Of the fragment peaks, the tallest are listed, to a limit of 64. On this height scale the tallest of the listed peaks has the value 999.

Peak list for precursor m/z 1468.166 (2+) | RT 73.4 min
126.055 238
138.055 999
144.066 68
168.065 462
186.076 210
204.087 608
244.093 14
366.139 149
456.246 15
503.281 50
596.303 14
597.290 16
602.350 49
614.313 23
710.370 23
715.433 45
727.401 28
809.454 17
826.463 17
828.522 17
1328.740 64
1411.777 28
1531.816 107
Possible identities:
* GVNETLLVNELK plus an N-glycan near 1607 Da; its composition is open 0.90
Assigned peaks: 503.281 = y4; 602.350 = y5 +V; 715.433 = y6 +L; 828.522 = y7 +L; 614.313 = b6; 727.401 = b7 +L; 826.463 = b8 +V; 596.303 = b6-H2O; 597.290 = b6-NH3; 710.370 = b7-NH3; 138.055 = HexNAc fragment oxonium; 144.066 = HexNAc fragment oxonium; 168.065 = HexNAc-2H2O oxonium; 186.076 = HexNAc-H2O oxonium; 204.087 = HexNAc oxonium; 366.139 = HexHexNAc oxonium; 1328.740 = Y0; 1531.816 = Y1; 244.093 = internal NE; 456.246 = internal LVNE

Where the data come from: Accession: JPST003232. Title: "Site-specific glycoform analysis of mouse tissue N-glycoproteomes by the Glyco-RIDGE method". Sample source (organism): Mus musculus. The sample: material: stomach. Digestion protease: trypsin. Source instrument: LTQ Orbitrap Velos.